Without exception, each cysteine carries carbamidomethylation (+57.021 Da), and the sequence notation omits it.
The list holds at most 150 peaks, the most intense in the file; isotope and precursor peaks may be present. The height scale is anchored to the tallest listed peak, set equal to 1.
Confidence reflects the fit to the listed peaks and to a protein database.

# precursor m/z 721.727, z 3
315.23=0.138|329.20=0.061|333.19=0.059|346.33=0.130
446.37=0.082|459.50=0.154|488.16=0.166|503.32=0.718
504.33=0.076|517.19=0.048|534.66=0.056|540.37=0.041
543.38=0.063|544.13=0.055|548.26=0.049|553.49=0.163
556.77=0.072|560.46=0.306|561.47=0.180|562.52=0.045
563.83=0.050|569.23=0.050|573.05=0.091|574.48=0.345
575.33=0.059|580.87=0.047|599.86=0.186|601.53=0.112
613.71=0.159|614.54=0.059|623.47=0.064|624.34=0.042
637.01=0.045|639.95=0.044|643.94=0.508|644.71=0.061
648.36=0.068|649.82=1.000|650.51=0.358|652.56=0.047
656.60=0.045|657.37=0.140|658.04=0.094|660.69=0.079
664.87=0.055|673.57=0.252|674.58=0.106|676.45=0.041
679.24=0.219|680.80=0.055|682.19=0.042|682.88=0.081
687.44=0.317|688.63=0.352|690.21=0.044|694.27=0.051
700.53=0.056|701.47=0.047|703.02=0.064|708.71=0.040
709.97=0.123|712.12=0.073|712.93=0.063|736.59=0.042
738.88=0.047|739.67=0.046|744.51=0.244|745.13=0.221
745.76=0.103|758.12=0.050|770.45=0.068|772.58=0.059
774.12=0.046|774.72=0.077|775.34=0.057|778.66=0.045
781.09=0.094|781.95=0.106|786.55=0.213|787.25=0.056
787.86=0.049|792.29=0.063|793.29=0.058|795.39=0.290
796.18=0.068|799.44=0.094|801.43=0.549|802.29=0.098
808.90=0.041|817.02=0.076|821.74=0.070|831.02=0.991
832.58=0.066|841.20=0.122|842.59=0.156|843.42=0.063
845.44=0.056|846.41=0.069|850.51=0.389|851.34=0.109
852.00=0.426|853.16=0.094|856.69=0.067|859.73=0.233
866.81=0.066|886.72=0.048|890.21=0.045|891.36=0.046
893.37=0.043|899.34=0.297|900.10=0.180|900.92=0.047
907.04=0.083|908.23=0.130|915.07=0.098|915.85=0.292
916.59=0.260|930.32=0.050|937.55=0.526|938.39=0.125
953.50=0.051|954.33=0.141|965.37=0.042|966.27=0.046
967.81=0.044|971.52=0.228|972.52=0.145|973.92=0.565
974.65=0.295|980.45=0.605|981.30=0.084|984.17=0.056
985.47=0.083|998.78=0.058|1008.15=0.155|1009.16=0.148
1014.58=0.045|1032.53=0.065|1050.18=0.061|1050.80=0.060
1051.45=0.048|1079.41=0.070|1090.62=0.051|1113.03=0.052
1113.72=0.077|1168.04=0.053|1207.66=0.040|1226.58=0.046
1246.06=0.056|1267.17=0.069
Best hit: VPKDIVFGEGALSYLAGLEGK 0.99
Modified residues: none | Molecular formula: C100H159N23O30 | Calculated mass: 2162.1623 Da | Cleavages seen: 12 of 20 | Organism: Acetobacterium wieringae | Order taken from the database: V1-I5, V6-F7, G8-E9, G10-A11, G20-K21
Annotated peaks:
y3-18: 315.23
y3: 333.19
y4: 446.37
y5: 503.32
y5+i: 504.33
b5: 553.49
y6: 574.48
y6+i: 575.33
b13^2: 657.37
y14^2: 682.88
y7: 687.44
b15-18^2: 786.55
b15^2: 795.39
b7: 799.44
b16^2: 831.02
y8: 850.51
y8+i: 851.34
b17^2: 859.73
b18-18^2: 907.04
y9: 937.55
y9+i: 938.39
b19-18^2: 971.52
b19^2: 980.45
b9: 985.47
b11: 1113.72

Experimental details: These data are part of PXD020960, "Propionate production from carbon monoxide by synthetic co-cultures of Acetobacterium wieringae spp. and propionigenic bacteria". Organisms in this study: Acetobacterium wieringae and Anaerotignum neopropionicum DSM 3847. Peptides were generated by digestion with trypsin. Fragmentation: CID; instrument: LTQ Orbitrap. Fragment m/z values are accurate only to about 0.5.